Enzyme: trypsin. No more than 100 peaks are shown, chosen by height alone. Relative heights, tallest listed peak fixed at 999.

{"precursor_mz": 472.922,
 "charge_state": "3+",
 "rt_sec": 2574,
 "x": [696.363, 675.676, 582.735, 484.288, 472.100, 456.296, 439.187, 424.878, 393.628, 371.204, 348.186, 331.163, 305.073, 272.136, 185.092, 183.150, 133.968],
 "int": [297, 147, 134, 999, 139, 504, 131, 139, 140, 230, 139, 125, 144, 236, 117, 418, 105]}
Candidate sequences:
1. RDVLPDPIYNSK (high, 90%)
Mods: none
Order not shown by the fragments: R1-D2, P5-D6, P7-Y9, N10-K12
Marked peaks: b2 (272.136), y3-17 (331.163), y3 (348.186), b3 (371.204), a4 (456.296), b4 (484.288), b6 (696.363)